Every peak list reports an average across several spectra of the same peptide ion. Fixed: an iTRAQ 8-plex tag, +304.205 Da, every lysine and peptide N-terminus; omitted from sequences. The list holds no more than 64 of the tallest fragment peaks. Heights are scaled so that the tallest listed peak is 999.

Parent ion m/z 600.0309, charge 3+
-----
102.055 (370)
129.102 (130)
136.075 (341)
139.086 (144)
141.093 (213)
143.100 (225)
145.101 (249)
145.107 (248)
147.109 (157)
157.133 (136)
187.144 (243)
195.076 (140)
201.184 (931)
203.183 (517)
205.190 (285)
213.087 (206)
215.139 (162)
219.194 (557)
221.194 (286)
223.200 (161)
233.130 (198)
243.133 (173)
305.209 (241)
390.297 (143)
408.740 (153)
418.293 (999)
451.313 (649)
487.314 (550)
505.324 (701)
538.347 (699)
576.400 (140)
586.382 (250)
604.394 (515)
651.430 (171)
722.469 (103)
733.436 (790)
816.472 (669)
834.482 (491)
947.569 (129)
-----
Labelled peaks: 102.055: imm. E | 187.144: int TL-CO | 215.139: int TL | 243.133: int LE | 305.209: whole tag | 390.297: a1 | 418.293: b1 | 451.313: y1 | 487.314: b2-H2O | 505.324: b2 | 538.347: y2 | 576.400: a3 | 586.382: b3-H2O | 604.394: b3 | 651.430: y3 | 722.469: y4 | 733.436: b4 | 816.472: b5-H2O | 834.482: b5 | 947.569: b6
ID: LSVETLEALSK, 99%
PTMs: only the fixed ones
Chemical formula: C66[13C]14H140N18[15N]2O25
Theoretical neutral mass: 1797.0709 Da
Bond coverage: 10 of 10
From protein: D-glycerate 3-kinase, chloroplastic (GLYK, Q944I4)
Protein's organism: Arabidopsis thaliana
Stretches of unproven order: none

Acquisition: Species: Arabidopsis thaliana. Spectra were acquired by HCD fragmentation.